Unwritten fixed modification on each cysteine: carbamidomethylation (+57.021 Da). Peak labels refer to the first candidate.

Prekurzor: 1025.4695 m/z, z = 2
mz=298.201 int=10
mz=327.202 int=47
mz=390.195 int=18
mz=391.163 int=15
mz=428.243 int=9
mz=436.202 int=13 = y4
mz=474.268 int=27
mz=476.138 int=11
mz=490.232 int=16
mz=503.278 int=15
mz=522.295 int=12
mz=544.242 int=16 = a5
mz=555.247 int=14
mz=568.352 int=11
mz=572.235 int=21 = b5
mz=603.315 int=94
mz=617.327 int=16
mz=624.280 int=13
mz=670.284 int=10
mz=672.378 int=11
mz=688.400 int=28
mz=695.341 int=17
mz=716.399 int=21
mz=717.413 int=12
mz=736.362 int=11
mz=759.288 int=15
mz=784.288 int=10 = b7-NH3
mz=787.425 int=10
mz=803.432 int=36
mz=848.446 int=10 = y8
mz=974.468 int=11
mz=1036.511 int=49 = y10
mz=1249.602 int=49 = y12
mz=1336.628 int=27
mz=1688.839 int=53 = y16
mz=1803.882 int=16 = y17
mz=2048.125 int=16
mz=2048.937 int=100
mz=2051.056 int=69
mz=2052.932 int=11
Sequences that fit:
1. N[Deamidated]MDPLNDNVTSLLN[Deamidated]ASSDK [65%]
Precursor neutral mass: 2048.924 Da

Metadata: This one is from Homo sapiens. Protein digestion was performed with trypsin. The mass spectrometer was timsTOF Pro. The software merged each recognised isotope cluster into one peak at charge 1.